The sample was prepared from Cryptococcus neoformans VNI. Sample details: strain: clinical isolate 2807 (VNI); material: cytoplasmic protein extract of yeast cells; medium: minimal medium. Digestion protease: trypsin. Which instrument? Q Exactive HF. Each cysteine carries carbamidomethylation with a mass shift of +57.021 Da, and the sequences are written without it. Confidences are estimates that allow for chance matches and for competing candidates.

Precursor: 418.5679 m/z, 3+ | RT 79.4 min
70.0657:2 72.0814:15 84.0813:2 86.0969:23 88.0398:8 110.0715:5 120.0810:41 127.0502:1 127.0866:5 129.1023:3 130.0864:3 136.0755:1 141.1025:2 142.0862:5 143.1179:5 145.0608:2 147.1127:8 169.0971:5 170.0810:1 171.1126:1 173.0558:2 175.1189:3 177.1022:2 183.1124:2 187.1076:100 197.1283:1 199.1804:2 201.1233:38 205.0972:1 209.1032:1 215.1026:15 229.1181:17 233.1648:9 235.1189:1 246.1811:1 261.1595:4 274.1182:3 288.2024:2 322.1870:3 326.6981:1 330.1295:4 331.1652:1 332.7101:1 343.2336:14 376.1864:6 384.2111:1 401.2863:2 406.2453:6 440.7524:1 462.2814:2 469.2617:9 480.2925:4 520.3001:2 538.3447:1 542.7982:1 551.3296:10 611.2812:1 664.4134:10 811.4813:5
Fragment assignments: 147.11 y1, 246.18 y2, 343.23 y3, 480.29 y4, 551.33 y5, 664.41 y6, 332.71 y6++, 811.48 y7, 406.25 y7++, 520.30 y9++, 215.10 b2, 330.13 b3, 129.10 y1-H2O, 130.09 y1-NH3, 462.28 y4-H2O, 88.04 a1, 187.11 a2, 197.13 internal PV, 201.12 internal DL-CO, 209.10 internal AH, 229.12 internal DL, 233.16 internal LF-CO, 235.12 internal HP, 261.16 internal LF, 322.19 internal LAH, 376.19 internal DLF, 70.07 P immonium, 72.08 V immonium, 84.08 K-NH3 immonium, 86.10 L/I immonium, 110.07 H immonium, 120.08 F immonium
Sequence: DVDLFLAHPVK
Reliability: near certain
Calculated mass: 1252.6816 Da; Intensity explained: 85%; Backbone bonds with an ion: 9 of 10; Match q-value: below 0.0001; Organism: Cryptococcus neoformans